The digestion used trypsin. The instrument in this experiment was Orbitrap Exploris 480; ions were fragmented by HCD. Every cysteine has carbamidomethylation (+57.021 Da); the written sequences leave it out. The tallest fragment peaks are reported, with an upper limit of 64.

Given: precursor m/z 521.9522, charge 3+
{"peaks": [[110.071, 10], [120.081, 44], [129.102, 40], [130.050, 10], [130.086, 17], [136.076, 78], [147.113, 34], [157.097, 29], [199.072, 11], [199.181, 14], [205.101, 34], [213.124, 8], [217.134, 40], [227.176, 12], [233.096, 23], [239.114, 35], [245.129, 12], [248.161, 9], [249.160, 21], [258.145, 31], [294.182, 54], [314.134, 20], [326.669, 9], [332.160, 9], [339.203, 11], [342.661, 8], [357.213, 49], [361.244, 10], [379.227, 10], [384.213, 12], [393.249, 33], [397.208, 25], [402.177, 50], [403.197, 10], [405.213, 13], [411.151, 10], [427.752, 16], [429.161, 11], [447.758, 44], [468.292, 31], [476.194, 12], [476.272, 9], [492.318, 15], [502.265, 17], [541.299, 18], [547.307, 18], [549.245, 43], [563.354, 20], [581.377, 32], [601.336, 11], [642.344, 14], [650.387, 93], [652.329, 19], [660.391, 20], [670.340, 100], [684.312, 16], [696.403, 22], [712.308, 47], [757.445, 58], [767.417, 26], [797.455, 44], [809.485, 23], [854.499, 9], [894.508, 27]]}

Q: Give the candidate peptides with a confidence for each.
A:
1. KIDPSEPFSAVVFK, confident

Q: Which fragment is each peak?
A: b6 at 670.340; y6 at 650.387; y2 at 294.182; b3 at 357.213; y7 at 797.455; imm F at 120.081; y8^2+ at 447.758; y1-H2O at 129.102; y1 at 147.113; y3 at 393.249; int SAV at 258.145; y8 at 894.508; int PSE at 314.134; y5 at 563.354; b6-H2O at 652.329; b5 at 541.299; int PFSAV at 502.265; y1-NH3 at 130.086; y4 at 492.318; a6 at 642.344; int FSAV at 405.213; int PFSAVV at 601.336; b3-H2O at 339.203; int DPSE at 429.161; int PFSA at 403.197; int PFS at 332.160; b6-H2O^2+ at 326.669
Apparently also in the isolation window: THYFYPPLADLTK/3 at m/z 522.61, with b2 at 239.114; y2 at 248.161; y3 at 361.244; b3 at 402.177; y4 at 476.272; y5 at 547.307; b4 at 549.245; y6 at 660.391; b5 at 712.308; y7 at 757.445; y8 at 854.499